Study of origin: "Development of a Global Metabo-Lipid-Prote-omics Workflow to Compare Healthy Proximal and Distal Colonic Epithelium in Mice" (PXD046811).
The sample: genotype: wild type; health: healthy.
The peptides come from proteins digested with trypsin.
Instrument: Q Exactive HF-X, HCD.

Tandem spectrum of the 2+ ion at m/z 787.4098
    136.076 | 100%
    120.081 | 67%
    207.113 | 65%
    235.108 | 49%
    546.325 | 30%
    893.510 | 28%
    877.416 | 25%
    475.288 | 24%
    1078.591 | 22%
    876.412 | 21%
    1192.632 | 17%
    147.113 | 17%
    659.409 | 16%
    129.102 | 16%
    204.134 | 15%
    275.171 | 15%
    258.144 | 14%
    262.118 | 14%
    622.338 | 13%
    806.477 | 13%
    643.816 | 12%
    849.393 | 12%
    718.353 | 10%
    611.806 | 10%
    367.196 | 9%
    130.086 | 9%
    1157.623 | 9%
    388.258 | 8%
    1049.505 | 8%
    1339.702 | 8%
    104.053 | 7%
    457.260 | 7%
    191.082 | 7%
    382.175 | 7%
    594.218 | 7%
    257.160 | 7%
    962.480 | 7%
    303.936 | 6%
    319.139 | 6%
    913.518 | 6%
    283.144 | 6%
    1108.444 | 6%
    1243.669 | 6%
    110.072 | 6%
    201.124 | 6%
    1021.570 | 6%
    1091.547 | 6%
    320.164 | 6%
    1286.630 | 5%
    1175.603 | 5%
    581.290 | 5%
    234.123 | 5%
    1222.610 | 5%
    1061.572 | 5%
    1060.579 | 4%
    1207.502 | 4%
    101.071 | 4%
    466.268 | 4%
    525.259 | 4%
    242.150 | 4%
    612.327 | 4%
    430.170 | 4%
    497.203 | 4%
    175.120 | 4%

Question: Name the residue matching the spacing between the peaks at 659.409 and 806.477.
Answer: A difference of 147.068 is observed; it matches phenylalanine (F), residue mass 147.068.

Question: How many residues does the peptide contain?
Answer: The peptide is 14 residues long.

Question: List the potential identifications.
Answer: AYFNGQSFIASIQK (fairly high)

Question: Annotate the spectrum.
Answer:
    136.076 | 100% imm Y
    120.081 | 67% imm F
    207.113 | 65% a2
    235.108 | 49% b2
    546.325 | 30% y5
    893.510 | 28% y8
    877.416 | 25% ?
    475.288 | 24% y4
    1078.591 | 22% y10
    876.412 | 21% ?
    1192.632 | 17% y11
    147.113 | 17% y1
    659.409 | 16% y6
    129.102 | 16% y1-H2O
    204.134 | 15% ?
    275.171 | 15% y2
    258.144 | 14% y2-NH3
    262.118 | 14% internal FN
    622.338 | 13% ?
    806.477 | 13% y7
    643.816 | 12% ?
    849.393 | 12% ?
    718.353 | 10% ?
    611.806 | 10% ?
    367.196 | 9% ?
    130.086 | 9% y1-NH3
    1157.623 | 9% ?
    388.258 | 8% y3
    1049.505 | 8% ?
    1339.702 | 8% y12
    104.053 | 7% ?
    457.260 | 7% ?
    191.082 | 7% ?
    382.175 | 7% b3
    594.218 | 7% ?
    257.160 | 7% y2-H2O
    962.480 | 7% ?
    303.936 | 6% ?
    319.139 | 6% internal FNG
    913.518 | 6% ?
    283.144 | 6% ?
    1108.444 | 6% ?
    1243.669 | 6% ?
    110.072 | 6% ?
    201.124 | 6% internal SI
    1021.570 | 6% y9
    1091.547 | 6% ?
    320.164 | 6% ?
    1286.630 | 5% ?
    1175.603 | 5% y11-NH3
    581.290 | 5% ?
    234.123 | 5% internal FN-CO
    1222.610 | 5% ?
    1061.572 | 5% y10-NH3
    1060.579 | 4% y10-H2O
    1207.502 | 4% ?
    101.071 | 4% imm Q
    466.268 | 4% ?
    525.259 | 4% ?
    242.150 | 4% internal IQ
    612.327 | 4% ?
    430.170 | 4% ?
    497.203 | 4% ?
    175.120 | 4% ?

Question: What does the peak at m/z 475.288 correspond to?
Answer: m/z 475.288 is y4: the last 4 residues (SIQK), charge 1+.

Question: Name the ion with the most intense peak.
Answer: m/z 136.076: imm Y, the immonium ion of tyrosine.

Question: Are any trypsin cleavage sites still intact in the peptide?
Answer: Missed sites: 0.